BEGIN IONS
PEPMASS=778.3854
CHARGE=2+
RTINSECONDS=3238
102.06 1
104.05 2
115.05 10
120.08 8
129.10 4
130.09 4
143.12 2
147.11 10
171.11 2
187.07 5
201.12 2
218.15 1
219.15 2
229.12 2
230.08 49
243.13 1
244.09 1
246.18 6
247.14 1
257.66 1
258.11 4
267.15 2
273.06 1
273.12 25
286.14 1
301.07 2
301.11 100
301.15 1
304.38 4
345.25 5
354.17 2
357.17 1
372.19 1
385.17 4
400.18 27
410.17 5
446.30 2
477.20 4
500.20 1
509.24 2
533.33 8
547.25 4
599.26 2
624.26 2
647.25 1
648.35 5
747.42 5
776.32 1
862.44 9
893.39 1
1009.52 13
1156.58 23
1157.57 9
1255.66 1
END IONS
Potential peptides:
- [Carbamyl]-ADAVFFDVDSTVVK - probable, 90%
Elemental formula: C70H106N16O24 | Monoisotopic mass: 1554.7566 Da | Precursor error: -0.2 ppm | Explained intensity: 88% | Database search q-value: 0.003
Interpreted peaks: b3 (301.11) | b2 (230.08) | b4 (400.18) | a3 (273.12) | y10 (1156.58) | y9 (1009.52) | b1 (115.05) | y1 (147.11) | y8 (862.44) | y5 (533.33) | imm(F) (120.08) | y2 (246.18) | y3 (345.25) | y7 (747.42) | int FFD (410.17) | y6 (648.35) | int DA (187.07) | y1-NH3 (130.09) | b5 (547.25) | y1-H2O (129.10) | int FDVD (477.20) | int AV-CO (143.12) | int AV (171.11) | y4 (446.30) | int VFFD (509.24) | int TV (201.12) | int VF-CO (219.15) | int DAV (286.14) | a4 (372.19) | y11 (1255.66) | int VF (247.14)

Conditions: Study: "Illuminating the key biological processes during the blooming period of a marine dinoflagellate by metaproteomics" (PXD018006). Source species: Prorocentrum donghaiense. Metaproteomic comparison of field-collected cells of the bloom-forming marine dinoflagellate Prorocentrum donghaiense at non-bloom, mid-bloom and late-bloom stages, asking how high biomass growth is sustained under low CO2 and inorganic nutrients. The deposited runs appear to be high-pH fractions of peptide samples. The sample: material: cells (field phytoplankton); setting: coastal sea, dinoflagellate bloom area; extract: tryptic peptides, high-pH reversed-phase fraction. The protein sample was treated with trypsin for digestion. MS2 spectra: HCD, acquired on Q Exactive HF.